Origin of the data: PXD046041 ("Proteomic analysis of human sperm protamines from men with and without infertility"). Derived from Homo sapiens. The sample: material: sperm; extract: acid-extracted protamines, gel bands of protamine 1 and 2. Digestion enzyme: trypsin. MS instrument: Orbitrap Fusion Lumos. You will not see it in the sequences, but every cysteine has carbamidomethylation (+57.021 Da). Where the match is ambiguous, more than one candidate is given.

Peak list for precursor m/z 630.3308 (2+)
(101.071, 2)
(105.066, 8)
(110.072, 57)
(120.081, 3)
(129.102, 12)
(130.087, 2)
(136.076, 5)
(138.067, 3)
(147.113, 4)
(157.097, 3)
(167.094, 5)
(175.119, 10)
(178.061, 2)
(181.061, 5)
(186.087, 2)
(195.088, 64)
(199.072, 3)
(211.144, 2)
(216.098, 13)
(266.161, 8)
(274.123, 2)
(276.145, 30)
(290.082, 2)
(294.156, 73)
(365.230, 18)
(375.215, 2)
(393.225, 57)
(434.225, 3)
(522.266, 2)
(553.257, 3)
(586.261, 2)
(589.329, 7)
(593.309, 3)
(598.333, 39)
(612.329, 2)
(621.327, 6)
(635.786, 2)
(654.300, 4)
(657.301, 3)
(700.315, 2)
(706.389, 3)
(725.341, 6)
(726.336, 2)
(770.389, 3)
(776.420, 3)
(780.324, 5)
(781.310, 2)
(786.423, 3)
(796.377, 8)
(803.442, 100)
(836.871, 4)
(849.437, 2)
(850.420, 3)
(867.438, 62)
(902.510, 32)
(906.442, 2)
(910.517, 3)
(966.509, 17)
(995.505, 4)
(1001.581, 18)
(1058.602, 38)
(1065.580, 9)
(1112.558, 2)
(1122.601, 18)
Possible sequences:
  HGVVPLATYM[Oxidation]R (confidence 0.99)
Elemental formula: C56H90N16O15S | Error: -1.7 ppm | Explained intensity: 86% | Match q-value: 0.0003 | Protein's organism: Homo sapiens
Labelled peaks:
(101.071, 2) unknown
(105.066, 8) unknown
(110.072, 57) Imm-H
(120.081, 3) unknown
(129.102, 12) int(GV-CO)
(130.087, 2) unknown
(136.076, 5) Imm-Y
(138.067, 3) unknown
(147.113, 4) unknown
(157.097, 3) int(GV)
(167.094, 5) a2
(175.119, 10) y1
(178.061, 2) unknown
(181.061, 5) unknown
(186.087, 2) unknown
(195.088, 64) b2
(199.072, 3) unknown
(211.144, 2) int(PL)
(216.098, 13) unknown
(266.161, 8) a3
(274.123, 2) unknown
(276.145, 30) b3-H2O
(290.082, 2) unknown
(294.156, 73) b3
(365.230, 18) a4
(375.215, 2) b4-H2O
(393.225, 57) b4
(434.225, 3) y7^2
(522.266, 2) y4-CH4SO
(553.257, 3) unknown
(586.261, 2) y4
(589.329, 7) unknown
(593.309, 3) y5-CH4SO
(598.333, 39) p-CH4SO^2
(612.329, 2) unknown
(621.327, 6) p-H2O^2
(635.786, 2) unknown
(654.300, 4) unknown
(657.301, 3) y5
(700.315, 2) unknown
(706.389, 3) y6-CH4SO
(725.341, 6) unknown
(726.336, 2) unknown
(770.389, 3) y6
(776.420, 3) unknown
(780.324, 5) unknown
(781.310, 2) unknown
(786.423, 3) unknown
(796.377, 8) unknown
(803.442, 100) y7-CH4SO
(836.871, 4) unknown
(849.437, 2) y7-H2O
(850.420, 3) y7-NH3
(867.438, 62) y7
(902.510, 32) y8-CH4SO
(906.442, 2) unknown
(910.517, 3) unknown
(966.509, 17) y8
(995.505, 4) unknown
(1001.581, 18) y9-CH4SO
(1058.602, 38) y10-CH4SO
(1065.580, 9) y9
(1112.558, 2) unknown
(1122.601, 18) y10